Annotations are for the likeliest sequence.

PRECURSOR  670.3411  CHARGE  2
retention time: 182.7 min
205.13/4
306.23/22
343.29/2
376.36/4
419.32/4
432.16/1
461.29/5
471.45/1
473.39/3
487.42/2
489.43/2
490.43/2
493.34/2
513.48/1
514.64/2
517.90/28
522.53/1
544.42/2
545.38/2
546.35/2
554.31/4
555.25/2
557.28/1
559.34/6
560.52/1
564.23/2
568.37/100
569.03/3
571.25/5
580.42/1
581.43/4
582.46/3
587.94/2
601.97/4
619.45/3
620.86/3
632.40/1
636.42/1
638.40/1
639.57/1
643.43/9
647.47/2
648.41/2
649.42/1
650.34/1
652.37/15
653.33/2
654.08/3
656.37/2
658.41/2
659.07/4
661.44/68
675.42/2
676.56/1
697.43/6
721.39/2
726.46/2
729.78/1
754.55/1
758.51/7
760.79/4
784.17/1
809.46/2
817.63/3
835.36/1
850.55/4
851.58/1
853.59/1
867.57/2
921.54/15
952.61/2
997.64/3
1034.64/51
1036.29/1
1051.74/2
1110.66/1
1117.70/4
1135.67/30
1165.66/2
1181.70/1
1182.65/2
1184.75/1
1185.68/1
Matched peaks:
661.44	parent-18(2+)
1034.64	b7
1135.67	b8
306.23	y2
921.54	b6
643.43	b4
758.51	b5
697.43	y5
205.13	y1
419.32	y3
1117.70	b8-18
473.39	b2
867.57	y7
Best hit: (+229.16)-QDAVDYLTW (prob. 99%)
Precursor mass error: +1.3 ppm | Explained intensity: 44% | Backbone bonds with an ion: 6 of 8 | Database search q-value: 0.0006 | Protein's organism: Homo sapiens | Neutral mass: 1338.668 Da | Termini: one end was not made by the enzyme | Order not fixed by the main ion series: Q1-D2, A3-V4

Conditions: The sample material stems from Homo sapiens. Experimental condition: run type: fraction series; strain: Jurkat; material: cells; health: T-cell acute lymphoblastic leukemia cell line; time: 4 hours; tmt channels: vehicle (DMSO) x3, ALV1 1 µM, ALV2 1 µM; fraction: 19. Digest: trypsin. Data were collected with CID fragmentation on Orbitrap Fusion Lumos. Fragment masses are of low resolution, good to about 0.5 m/z.